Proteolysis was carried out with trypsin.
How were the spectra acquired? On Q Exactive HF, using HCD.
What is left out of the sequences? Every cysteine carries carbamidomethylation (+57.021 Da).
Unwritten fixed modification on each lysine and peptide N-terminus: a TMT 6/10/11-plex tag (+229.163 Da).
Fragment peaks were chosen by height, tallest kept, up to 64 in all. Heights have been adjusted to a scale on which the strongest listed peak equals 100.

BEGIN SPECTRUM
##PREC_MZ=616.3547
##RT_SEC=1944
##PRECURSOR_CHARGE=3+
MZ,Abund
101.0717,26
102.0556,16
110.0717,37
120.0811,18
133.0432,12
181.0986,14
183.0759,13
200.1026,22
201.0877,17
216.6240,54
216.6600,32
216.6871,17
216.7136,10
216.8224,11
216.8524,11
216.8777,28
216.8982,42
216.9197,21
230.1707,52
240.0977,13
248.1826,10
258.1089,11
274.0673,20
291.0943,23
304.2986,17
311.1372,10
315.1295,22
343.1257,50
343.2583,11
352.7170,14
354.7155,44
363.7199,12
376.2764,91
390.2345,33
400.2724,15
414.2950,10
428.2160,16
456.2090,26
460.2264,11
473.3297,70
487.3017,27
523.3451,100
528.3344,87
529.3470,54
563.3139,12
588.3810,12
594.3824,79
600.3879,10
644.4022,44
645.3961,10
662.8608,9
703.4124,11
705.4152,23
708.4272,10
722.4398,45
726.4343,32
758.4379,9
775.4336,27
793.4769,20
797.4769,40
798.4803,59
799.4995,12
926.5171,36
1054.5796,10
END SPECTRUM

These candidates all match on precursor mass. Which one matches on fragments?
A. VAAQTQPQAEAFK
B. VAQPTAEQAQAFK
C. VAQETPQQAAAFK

Result: B, VAQPTAEQAQAFK.

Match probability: 99%
Matched peaks:
- immonium Q, 101.0717
- immonium E, 102.0556
- immonium F, 120.0811
- tag ion, 230.1707
- y1, 376.2764
- b2, 400.2724
- y2, 523.3451
- b3, 528.3344
- y3, 594.3824
- y4-NH3, 705.4152
- b5-H2O, 708.4272
- y4, 722.4398
- b5, 726.4343
- y5, 793.4769
- b6, 797.4769
- b7, 926.5171
- b8, 1054.5796